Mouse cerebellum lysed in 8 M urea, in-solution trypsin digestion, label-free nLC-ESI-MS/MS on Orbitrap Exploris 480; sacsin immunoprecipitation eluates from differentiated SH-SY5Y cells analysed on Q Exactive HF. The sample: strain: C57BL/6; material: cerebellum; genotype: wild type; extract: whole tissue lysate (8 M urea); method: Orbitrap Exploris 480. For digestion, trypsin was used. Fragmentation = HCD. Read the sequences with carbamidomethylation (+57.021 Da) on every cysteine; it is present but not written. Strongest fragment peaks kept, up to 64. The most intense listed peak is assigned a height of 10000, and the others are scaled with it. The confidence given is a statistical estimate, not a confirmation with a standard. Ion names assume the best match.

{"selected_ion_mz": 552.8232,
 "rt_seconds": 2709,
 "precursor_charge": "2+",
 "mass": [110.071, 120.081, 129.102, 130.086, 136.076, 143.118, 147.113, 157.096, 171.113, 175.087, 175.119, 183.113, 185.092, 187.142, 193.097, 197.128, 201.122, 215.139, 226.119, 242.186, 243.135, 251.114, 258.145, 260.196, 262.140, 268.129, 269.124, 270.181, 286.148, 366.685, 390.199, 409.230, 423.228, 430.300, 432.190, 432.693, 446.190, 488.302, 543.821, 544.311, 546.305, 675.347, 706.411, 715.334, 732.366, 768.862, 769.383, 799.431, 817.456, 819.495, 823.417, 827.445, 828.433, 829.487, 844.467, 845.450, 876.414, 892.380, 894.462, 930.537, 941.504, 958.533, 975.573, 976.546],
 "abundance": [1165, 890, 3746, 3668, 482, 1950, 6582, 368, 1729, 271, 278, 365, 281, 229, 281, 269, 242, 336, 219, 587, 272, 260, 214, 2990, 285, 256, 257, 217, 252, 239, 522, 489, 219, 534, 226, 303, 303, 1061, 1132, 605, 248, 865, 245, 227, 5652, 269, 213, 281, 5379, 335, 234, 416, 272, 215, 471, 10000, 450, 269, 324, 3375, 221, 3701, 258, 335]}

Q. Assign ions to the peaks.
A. 120.081 is immonium F, 129.102 is y1-H2O, 130.086 is y1-NH3, 143.118 is internal GI-CO, 147.113 is y1, 171.113 is internal GI, 242.186 is y2-H2O, 260.196 is y2, 269.124 is b2-NH3, 286.148 is b2, 366.685 is b6^2, 390.199 is internal LFE, 423.228 is b7^2, 430.300 is y4, 488.302 is y8^2, 543.821 is parent-H2O^2, 544.311 is parent-NH3^2, 546.305 is b4, 675.347 is b5, 706.411 is y6, 715.334 is b6-NH3, 732.366 is b6, 817.456 is a7, 819.495 is y7, 827.445 is b7-H2O, 845.450 is b7, 930.537 is a8, 941.504 is b8-NH3, 958.533 is b8

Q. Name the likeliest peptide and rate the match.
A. ERLFEGIIK [0.99]